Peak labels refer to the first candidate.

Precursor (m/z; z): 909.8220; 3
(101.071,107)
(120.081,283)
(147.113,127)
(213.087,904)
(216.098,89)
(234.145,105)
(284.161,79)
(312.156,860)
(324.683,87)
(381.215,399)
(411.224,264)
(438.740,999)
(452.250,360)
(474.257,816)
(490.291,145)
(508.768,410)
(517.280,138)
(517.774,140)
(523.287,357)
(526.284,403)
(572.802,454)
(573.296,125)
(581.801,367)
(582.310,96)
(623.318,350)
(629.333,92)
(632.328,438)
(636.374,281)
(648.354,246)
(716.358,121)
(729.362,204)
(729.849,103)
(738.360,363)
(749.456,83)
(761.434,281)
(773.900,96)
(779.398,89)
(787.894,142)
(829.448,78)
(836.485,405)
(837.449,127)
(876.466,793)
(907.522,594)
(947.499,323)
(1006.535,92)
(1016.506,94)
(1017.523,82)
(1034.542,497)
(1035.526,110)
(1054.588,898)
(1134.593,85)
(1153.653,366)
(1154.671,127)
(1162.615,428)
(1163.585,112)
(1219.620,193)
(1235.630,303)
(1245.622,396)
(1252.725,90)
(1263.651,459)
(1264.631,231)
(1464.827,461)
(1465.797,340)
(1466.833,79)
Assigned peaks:
147.113	y(1)+
234.145	y(2)+
381.215	y(3)+
452.250	y(4)+
523.287	y(5)+
636.374	y(6)+
749.456	y(7)+
836.485	y(8)+
907.522	y(9)+
1054.588	y(10)+
1153.653	y(11)+
1252.725	y(12)+
1464.827	y(14)+
490.291	b(4)+
648.354	b(6)+
324.683	b(6)++
761.434	b(7)+
876.466	b(8)+
438.740	b(8)++
947.499	b(9)+
474.257	b(9)++
1034.542	b(10)+
517.774	b(10)++
1162.615	b(11)+
581.801	b(11)++
1263.651	b(12)+
632.328	b(12)++
738.360	b(14)++
787.894	b(15)++
837.449	b(16)++
1235.630	y(24)-H2O++
1264.631	y(25)-NH3++
1017.523	b(10)-NH3+
508.768	b(10)-H2O++
572.802	b(11)-H2O++
573.296	b(11)-NH3++
1245.622	b(12)-H2O+
623.318	b(12)-H2O++
729.362	b(14)-H2O++
729.849	b(14)-NH3++
779.398	b(15)-NH3++
213.087	internal PD
216.098	internal SQ
312.156	internal PDV
411.224	internal PDVV
629.333	internal PDVVFA
101.071	imm. Q
120.081	imm. F
Best match: [+26.0157]-RGIHSAIDASQTPDVVFASILAAFSK
Confidence: 85%
PTMs: an acetaldehyde adduct on the N-terminus; Error: +1.8 ppm; Cleavages seen: 20 of 25; Taxon: Homo sapiens; Neutral mass: 2726.444 Da; Residues the ladder does not order: R1-H4, S5-A6, P13-D14

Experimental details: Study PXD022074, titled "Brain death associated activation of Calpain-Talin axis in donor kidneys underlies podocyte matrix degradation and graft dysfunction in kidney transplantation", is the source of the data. The biological material was derived from Homo sapiens. Sample details: run type: fraction series; material: kidney cortex biopsy, pooled; fraction: gel slice 18. The proteins were cleaved with trypsin. Note that the instrument was Q Exactive HF.